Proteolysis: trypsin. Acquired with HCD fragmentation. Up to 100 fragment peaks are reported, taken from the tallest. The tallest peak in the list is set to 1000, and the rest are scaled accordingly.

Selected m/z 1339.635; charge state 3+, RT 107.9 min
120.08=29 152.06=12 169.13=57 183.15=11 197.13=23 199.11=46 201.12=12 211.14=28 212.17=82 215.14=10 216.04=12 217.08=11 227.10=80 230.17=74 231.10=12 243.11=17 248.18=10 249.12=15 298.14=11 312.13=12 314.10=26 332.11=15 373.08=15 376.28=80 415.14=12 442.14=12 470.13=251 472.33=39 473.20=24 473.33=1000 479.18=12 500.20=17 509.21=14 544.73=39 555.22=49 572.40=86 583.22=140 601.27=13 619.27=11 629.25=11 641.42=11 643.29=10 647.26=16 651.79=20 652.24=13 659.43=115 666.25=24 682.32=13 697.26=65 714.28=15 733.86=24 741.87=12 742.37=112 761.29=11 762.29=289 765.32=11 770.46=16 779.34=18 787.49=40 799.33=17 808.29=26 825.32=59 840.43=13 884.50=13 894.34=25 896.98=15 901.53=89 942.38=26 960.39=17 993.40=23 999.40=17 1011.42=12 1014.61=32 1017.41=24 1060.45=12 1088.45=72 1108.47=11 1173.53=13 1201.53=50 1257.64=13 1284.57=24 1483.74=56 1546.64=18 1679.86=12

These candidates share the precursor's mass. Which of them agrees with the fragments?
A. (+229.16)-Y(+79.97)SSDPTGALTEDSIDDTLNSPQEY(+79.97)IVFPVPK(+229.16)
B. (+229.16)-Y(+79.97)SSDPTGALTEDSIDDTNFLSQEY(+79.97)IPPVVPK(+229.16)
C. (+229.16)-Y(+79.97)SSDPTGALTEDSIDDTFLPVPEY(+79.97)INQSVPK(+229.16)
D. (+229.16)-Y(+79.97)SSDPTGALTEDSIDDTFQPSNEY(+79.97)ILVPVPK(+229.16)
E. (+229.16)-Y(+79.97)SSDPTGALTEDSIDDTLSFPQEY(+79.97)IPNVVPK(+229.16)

Answer: C
Per candidate, the matched b and y ions number 11 for A, 11 for B, 21 for C, 12 for D and 11 for E.

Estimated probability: 0.99
Fragment assignments:
y2: 473.33
b4: 762.29
internal PEY(+79.97): 470.13
internal PEY(+79.97)I: 583.22
y4: 659.43
y10²⁺: 742.37
y6: 901.53
y3: 572.40
y1: 376.28
internal PE: 227.10
whole tag: 230.17
b8: 1088.45
internal PEY(+79.97)IN: 697.26
internal PEY(+79.97)INQ: 825.32
internal PV-CO: 169.13
y10: 1483.74
b9: 1201.53
internal PT: 199.11
y5: 787.49
y7: 1014.61
immonium F: 120.08
internal LP: 211.14
internal EDS-H2O: 314.10
b6-H2O: 942.38
b7: 1017.41
y10-NH3²⁺: 733.86
b10-H2O: 1284.57
b1: 473.20
internal PVPEY(+79.97): 666.25
internal PV: 197.13
b12: 1546.64
internal PVPEY(+79.97)I: 779.34
b6: 960.39
internal NQ: 243.11
b7-H2O: 999.40
y5-NH3: 770.46
b3: 647.26
internal EDS: 332.11
y13²⁺: 896.98
internal TF: 249.12
internal EY(+79.97): 373.08
y6-NH3: 884.50
y12²⁺: 840.43
a9: 1173.53
y8: 1257.64
y12: 1679.86
internal SI: 201.12
internal DDTF: 479.18
internal TE: 231.10
immonium Y(ph): 216.04
a8: 1060.45
y4-H2O: 641.42
a3: 619.27
internal LP-CO: 183.15
internal DT: 217.08
internal LT: 215.14